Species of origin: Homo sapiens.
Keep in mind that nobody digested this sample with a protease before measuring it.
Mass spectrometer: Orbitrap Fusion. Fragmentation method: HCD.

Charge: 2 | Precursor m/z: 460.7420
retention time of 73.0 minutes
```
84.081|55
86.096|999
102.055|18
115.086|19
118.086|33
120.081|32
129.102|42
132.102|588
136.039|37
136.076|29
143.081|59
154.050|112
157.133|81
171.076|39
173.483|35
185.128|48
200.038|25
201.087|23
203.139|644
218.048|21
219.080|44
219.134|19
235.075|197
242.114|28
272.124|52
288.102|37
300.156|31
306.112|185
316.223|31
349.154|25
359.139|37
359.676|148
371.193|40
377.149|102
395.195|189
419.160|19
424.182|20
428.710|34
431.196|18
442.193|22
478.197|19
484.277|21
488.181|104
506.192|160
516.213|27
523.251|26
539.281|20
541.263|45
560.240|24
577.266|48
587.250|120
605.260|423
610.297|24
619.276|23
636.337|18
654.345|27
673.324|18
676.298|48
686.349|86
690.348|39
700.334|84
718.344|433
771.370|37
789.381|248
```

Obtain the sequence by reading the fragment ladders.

Precursor neutral mass is 919.469 Da (m/z 460.7420, charge state 2+).

y ladder (C-terminus first), start = water + proton (19.018):
y1 132.102: +113.084 = L/I
y2 203.139: +71.037 = A
y3 316.223: +113.084 = L/I
MH+ exceeds the last y ion by 604.25, corresponding to a gap (residues unknown)

b ions, from the N-terminus, starting at a proton (1.007):
b2 235.075: +234.068 = a mass that would fit C + M, or M(+15.99) + S
b3 306.112: +71.037 = A
b4 377.149: +71.037 = A
b5 506.192: +129.043 = E
b6 605.260: +99.068 = V
b7 718.344: +113.084 = L/I
b8 789.381: +71.037 = A
How far from the last b ion to MH+ minus water? 113.09 = L/I

Putting the steps together: <234.068>AAEVLAL. This is not a full sequence. Each L may be isoleucine.

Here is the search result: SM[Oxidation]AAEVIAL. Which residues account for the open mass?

Gap 234.068 -> SM[Oxidation] (234.067)
Calculated mass 919.468 Da; observed 919.469 Da.

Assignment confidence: firm
Fragment matches: 86.096 L/I immonium | 102.055 E immonium | 115.086 internal AA-CO | 132.102 y1 | 143.081 internal AA | 171.076 b2-CH4SO | 185.128 y2-H2O | 201.087 internal AE | 203.139 y2 | 219.080 internal M[Oxidation]A | 235.075 b2 | 242.114 b3-CH4SO | 272.124 internal AAE | 288.102 b3-H2O | 300.156 internal AEV | 306.112 b3 | 316.223 y3 | 349.154 a4 | 359.139 b4-H2O | 371.193 internal AAEV | 377.149 b4 | 419.160 internal M[Oxidation]AAE | 442.193 b5-CH4SO | 478.197 a5 | 488.181 b5-H2O | 506.192 b5 | 541.263 b6-CH4SO | 577.266 a6 | 587.250 b6-H2O | 605.260 b6 | 654.345 b7-CH4SO | 690.348 a7 | 700.334 b7-H2O | 718.344 b7 | 771.370 b8-H2O | 789.381 b8